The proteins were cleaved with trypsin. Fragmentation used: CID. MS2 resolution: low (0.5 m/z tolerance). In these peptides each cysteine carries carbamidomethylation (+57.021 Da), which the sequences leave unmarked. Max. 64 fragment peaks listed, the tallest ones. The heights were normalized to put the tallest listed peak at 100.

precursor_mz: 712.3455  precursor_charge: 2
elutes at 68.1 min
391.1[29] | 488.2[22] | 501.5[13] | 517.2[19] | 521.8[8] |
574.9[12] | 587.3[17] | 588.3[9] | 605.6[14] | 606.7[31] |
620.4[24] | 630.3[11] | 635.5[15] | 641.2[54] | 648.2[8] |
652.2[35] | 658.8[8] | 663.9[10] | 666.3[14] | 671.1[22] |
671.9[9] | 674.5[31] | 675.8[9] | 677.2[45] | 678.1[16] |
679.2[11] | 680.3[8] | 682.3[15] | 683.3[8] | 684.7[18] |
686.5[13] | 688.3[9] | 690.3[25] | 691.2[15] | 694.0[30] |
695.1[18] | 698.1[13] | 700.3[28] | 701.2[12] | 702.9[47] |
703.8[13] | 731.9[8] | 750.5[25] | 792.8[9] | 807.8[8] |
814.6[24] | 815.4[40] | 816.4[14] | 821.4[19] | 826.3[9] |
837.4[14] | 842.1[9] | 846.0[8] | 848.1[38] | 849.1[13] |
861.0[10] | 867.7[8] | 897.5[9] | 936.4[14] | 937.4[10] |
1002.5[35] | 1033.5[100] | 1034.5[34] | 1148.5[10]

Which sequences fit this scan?
AGFDPDAYVAELR
Confidence: 99%

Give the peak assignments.
y5+ at 587.3 | y6+ at 750.5 | y7+ at 821.4 | y9+ at 1033.5 | y9++ at 517.2 | y10+ at 1148.5 | y10++ at 574.9 | y12++ at 677.2 | b4+ at 391.1 | b8+ at 837.4 | b5+ or y4+ at 488.2 | b9+ or y8+ at 936.4 | p-H2O++ at 702.9 | y9+ isotope at 1034.5

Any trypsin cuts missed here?
None present.

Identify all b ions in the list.
b4 and b8.

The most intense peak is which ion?
The peak at m/z 1033.5 is y9+: the last 9 residues (PDAYVAELR), charge 1+.